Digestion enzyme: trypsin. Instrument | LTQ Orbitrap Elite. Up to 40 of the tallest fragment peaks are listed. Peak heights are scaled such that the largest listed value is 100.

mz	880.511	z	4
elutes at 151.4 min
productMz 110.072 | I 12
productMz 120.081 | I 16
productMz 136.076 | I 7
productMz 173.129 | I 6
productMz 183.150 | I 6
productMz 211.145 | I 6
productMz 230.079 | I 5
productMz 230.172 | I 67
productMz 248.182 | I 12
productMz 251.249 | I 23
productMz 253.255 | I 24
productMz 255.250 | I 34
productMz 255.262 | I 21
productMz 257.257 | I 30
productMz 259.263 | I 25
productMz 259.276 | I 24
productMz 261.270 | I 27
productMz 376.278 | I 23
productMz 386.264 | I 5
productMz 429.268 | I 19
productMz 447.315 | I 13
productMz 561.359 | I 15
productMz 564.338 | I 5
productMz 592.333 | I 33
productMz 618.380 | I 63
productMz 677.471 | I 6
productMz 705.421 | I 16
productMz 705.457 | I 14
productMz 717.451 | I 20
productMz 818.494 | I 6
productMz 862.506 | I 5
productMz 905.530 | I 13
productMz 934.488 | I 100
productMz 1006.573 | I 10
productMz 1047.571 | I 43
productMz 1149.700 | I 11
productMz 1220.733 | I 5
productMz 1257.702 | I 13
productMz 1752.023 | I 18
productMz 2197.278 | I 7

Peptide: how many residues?
26 residues in total.

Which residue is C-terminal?
Lysine, written K.

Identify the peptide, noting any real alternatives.
(tmt)-AQYINDIPLHK(tmt)PLYAAFVTSTVGNAK(tmt) (prob. 0.99)

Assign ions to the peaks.
  376.28 y1
  447.32 y2
  561.36 y3
  618.38 y4
  717.45 y5
  818.49 y6
  905.53 y7
  1006.57 y8
  429.27 b2
  592.33 b3
  705.42 b4
  934.49 b6
  1047.57 b7
  1257.70 b9
  1752.02 b11
  564.34 a3
  183.15 internal-IP-CO
  211.15 internal-IP
  230.08 internal-ND
  110.07 imm. H
  120.08 imm. F
  136.08 imm. Y
  230.17 whole tag

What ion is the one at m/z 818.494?
m/z 818.494 is y6: the last 6 residues (TVGNAK), charge 1+.